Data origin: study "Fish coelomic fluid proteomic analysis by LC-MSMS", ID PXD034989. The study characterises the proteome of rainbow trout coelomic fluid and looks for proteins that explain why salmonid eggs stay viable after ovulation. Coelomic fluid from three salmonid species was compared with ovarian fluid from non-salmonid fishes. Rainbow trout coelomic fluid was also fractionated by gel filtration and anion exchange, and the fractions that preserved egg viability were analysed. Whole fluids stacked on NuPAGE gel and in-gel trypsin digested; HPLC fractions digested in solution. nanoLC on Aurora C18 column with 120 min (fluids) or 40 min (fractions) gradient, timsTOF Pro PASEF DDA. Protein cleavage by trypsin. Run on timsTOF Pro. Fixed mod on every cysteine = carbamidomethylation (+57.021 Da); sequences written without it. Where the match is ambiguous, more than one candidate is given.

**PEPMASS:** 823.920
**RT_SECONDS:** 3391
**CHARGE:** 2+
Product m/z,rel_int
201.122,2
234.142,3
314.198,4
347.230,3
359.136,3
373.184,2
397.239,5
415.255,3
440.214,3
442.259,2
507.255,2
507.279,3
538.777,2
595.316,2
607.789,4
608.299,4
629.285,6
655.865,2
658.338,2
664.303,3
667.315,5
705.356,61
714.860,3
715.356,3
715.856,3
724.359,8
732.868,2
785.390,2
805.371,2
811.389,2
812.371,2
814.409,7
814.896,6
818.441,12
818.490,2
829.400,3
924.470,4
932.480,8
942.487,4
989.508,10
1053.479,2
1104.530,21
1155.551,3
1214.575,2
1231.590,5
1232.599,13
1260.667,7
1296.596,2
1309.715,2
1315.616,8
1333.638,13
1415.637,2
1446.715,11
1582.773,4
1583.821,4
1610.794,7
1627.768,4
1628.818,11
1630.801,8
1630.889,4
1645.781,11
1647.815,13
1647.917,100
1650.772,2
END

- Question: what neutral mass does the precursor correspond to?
  First m/z − 1.00728, then × 2: 1645.825 Da.

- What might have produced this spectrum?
  SIITQDGNLPTCLSK [almost certain]

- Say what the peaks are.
  y6 = 705.356, y10 = 1104.530, y11 = 1232.599, y12 = 1333.638, y7 = 818.441, y13 = 1446.715, y9 = 989.508, y8 = 932.480, y12-H2O = 1315.616, y12++ = 667.315, b4-H2O = 397.239, y11-H2O++ = 607.789, b9 = 942.487, b9-H2O = 924.470, y5 = 608.299, y2 = 234.142, b7 = 715.356, y13-H2O++ = 714.860, internal-PTC = 359.136, y3 = 347.230, b8 = 829.400, b4 = 415.255, b6 = 658.338, b8-NH3 = 812.371, y11-H2O = 1214.575, b2 = 201.122, b8-H2O = 811.389, y4 = 507.255

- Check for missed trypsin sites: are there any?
  No missed cleavages.